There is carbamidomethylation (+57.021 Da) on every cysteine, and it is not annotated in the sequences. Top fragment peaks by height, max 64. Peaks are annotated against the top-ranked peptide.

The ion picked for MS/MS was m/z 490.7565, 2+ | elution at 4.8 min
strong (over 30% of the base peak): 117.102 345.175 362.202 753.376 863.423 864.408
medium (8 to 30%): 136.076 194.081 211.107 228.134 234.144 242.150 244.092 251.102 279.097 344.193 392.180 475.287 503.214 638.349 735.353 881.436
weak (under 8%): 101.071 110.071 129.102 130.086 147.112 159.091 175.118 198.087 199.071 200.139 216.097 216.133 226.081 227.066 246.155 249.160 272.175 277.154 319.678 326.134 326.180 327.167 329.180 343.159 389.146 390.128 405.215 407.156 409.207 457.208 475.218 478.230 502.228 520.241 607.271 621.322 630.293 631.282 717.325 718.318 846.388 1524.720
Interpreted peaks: y1 (147.112), y2 (234.144), y3 (362.202), y4 (475.287), y5 (638.349), y5^2 (319.678), y6 (753.376), y7 (881.436), b2 (228.134), b3 (343.159), y1-H2O (129.102), y1-NH3 (130.086), y2-H2O (216.133), y3-H2O (344.193), y3-NH3 (345.175), y5-NH3 (621.322), y7-H2O (863.423), y7-NH3 (864.408), b2-NH3 (211.107), b3-NH3 (326.134), a2 (200.139), int(QS-H2O) (198.087), int(QS) (216.097), int(IQ) (242.150), int(QD) (244.092), int(YI-CO) (249.160), int(DY-CO) (251.102), int(YI) (277.154), int(DY) (279.097), int(IQS) (329.180), int(DYI) (392.180), int(YIQ) (405.215), int(QDY) (407.156), int(QDYI) (520.241), Q immonium (101.071), Y immonium (136.076)
Proposed peptide: VQDYIQSK [firm]
Mods: none
Formula: C43H69N11O15
Monoisotopic mass: 979.4975 Da
Mass error: +1.0 ppm
Backbone bonds with an ion: 7 of 7
Neutral mass: 979.498 Da

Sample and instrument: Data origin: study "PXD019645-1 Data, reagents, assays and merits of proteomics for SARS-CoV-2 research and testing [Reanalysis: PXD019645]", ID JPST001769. Protease: trypsin. Recorded on Orbitrap Fusion Lumos.